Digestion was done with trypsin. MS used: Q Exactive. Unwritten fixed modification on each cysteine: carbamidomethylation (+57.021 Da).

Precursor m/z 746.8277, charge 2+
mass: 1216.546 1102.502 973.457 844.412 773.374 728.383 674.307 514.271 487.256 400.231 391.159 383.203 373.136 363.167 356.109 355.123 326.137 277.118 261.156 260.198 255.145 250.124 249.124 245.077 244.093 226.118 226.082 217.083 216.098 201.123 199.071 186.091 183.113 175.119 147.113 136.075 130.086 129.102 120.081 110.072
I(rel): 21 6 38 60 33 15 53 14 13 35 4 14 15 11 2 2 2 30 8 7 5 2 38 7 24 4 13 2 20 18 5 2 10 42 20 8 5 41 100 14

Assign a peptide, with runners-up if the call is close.
1. FENEEAVCNPQR | firm, 99%

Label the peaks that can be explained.
m/z 175.119: y1
m/z 400.231: y3
m/z 514.271: y4
m/z 674.307: y5
m/z 773.374: y6
m/z 844.412: y7
m/z 973.457: y8
m/z 1102.502: y9
m/z 1216.546: y10
m/z 277.118: b2
m/z 391.159: b3
m/z 383.203: y3-NH3
m/z 249.124: a2
m/z 363.167: a3
m/z 216.098: int(EN-CO)
m/z 226.082: int(EN-H2O)
m/z 226.118: int(PQ)
m/z 244.093: int(EN)
m/z 355.123: int(ENE-H2O)
m/z 373.136: int(ENE)
m/z 120.081: F immonium